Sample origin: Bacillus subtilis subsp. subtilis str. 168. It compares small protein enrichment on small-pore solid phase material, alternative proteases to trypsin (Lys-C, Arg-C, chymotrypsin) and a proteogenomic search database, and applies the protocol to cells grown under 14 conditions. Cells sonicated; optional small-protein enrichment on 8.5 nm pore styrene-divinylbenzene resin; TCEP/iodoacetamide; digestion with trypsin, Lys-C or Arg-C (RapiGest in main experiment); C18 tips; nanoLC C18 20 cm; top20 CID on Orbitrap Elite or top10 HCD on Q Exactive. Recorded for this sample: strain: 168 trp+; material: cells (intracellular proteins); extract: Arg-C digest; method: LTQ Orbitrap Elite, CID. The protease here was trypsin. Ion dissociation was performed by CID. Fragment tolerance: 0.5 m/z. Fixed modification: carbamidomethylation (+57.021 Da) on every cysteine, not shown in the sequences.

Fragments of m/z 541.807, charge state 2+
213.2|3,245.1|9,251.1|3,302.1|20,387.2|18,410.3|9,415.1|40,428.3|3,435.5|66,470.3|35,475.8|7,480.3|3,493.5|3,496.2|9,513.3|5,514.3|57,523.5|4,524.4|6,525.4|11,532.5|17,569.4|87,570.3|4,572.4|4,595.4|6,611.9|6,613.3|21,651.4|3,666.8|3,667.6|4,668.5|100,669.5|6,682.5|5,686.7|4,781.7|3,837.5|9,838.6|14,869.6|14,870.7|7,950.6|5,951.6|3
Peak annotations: b2 at 245.1, b3 at 302.1, a4 at 387.2, b4 at 415.1, y4 at 470.3, b5-18 at 496.2, b5 at 514.3, prec-18^2 at 532.5, y5 at 569.4, y5 isotope at 570.3, b6-18 at 595.4, b6 at 613.3, y6-17 at 651.4, y6 at 668.5, y6 isotope at 669.5, a7 at 682.5, y7 at 781.7, y8 at 838.6, y9-17 at 950.6, y9-17 isotope at 951.6
Likeliest peptide: DEGLVVPVVR
Confidence in the match: 90%
Modified residues: none | Calculated mass: 1081.6132 Da | Matched intensity: 72% | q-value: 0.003 | Observed mass: 1081.599 Da | Residues whose order the peaks leave open: D1-E2, P7-R10